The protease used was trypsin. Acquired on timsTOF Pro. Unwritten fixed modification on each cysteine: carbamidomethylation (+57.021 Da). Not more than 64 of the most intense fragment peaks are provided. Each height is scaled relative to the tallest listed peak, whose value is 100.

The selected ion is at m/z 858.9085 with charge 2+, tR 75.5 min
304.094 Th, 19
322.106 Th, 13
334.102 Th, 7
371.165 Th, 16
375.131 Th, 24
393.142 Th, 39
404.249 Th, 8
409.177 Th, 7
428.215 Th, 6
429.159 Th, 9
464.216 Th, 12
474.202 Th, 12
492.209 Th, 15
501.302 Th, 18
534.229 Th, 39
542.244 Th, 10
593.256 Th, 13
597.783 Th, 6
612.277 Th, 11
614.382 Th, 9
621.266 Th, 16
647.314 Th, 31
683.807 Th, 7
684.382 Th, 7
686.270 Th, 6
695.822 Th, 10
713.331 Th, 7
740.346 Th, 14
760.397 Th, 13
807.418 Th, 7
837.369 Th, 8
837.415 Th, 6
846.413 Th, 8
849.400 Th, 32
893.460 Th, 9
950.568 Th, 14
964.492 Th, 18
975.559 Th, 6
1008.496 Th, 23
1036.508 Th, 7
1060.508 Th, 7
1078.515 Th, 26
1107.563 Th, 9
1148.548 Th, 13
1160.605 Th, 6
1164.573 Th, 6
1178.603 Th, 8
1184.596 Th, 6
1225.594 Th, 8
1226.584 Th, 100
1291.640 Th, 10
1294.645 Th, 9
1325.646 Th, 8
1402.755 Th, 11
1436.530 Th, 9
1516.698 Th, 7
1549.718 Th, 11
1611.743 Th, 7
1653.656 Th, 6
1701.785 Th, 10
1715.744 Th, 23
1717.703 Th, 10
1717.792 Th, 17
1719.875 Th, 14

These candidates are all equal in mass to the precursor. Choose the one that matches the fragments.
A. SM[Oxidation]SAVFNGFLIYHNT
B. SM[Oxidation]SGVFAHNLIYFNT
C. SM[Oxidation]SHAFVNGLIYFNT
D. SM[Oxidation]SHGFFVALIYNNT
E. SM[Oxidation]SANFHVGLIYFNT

A, which is SM[Oxidation]SAVFNGFLIYHNT.

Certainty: very high, 99%
Fragment annotation: 304.09 [b3-H2O] | 322.11 [b3] | 371.17 [y3] | 375.13 [b4-H2O] | 393.14 [b4] | 428.22 [b5-CH4SO] | 464.22 [a5] | 474.20 [b5-H2O] | 492.21 [b5] | 534.23 [y4] | 621.27 [b6-H2O] | 647.31 [y5] | 760.40 [y6] | 964.49 [y8] | 1060.51 [y9-H2O] | 1078.52 [y9] | 1225.59 [y10] | 1611.74 [y14-H2O]